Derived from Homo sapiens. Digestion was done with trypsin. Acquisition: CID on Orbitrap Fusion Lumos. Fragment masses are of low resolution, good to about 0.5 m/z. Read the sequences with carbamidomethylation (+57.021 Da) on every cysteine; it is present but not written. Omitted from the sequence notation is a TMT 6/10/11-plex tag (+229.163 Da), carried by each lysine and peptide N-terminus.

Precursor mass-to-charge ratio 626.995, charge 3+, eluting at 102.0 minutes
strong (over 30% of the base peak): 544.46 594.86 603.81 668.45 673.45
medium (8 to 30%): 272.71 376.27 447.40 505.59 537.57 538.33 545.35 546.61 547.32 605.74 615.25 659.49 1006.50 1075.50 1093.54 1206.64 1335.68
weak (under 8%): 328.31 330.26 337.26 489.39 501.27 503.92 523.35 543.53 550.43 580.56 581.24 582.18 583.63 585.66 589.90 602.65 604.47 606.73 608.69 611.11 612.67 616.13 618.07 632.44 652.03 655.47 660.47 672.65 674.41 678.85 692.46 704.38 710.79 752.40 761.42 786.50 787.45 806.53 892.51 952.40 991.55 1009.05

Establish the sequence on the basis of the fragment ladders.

The 3+ precursor at m/z 626.995 corresponds to a neutral mass of 1877.963 Da.

y ladder (C-terminus first), start = water + proton (19.018):
y1 376.27: +357.25 = K(+229.16)
y2 447.40: +71.13 = A
y3 544.46: +97.06 = P
y4 673.45: +128.99 = E
y5 786.50: +113.05 = L/I
Gap between the last y ion and the whole peptide (MH+): 1092.47 = a gap that this step does not resolve

b ions, from the N-terminus, starting at a proton (1.007):
b(n) 501.27: +500.26 = a gap that may be D + R, after taking off the terminal +229.16 (this step gives no order)
b(n) 632.44: +131.17 = M
b(n) 761.42: +128.98 = E
b(n) 892.51: +131.09 = M
b(n) 1006.50: +113.99 = N
b(n) 1093.54: +87.04 = S
b(n) 1206.64: +113.10 = L/I
b(n) 1335.68: +129.04 = E
Remaining mass between the last b ion and MH+ - H2O: 525.28 = a gap that this step does not resolve

Putting the steps together: <gap 500.26>MEMNSLEPAK. This is not a full sequence. Any L could be I.

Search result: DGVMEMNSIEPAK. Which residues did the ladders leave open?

The gap of 500.26 is (+229.16)-DGV, calculated 500.280.
Peptide mass: 1877.963 Da (calculated).

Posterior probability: 99%
Fragment matches: {"272.71": "y3++", "337.26": "y4++", "376.27": "y1", "447.40": "y2", "501.27": "b3", "503.92": "b7++", "538.33": "b8-H2O++", "544.46": "y3", "545.35": "y3 isotope", "547.32": "b8++", "594.86": "b9-H2O++", "603.81": "b9++", "632.44": "b4", "655.47": "y4-H2O", "659.49": "b10-H2O++", "668.45": "b10++", "673.45": "y4", "674.41": "y4 isotope", "752.40": "b12++", "761.42": "b5", "786.50": "y5", "892.51": "b6", "1006.50": "b7", "1075.50": "b8-H2O", "1093.54": "b8", "1206.64": "b9", "1335.68": "b10"}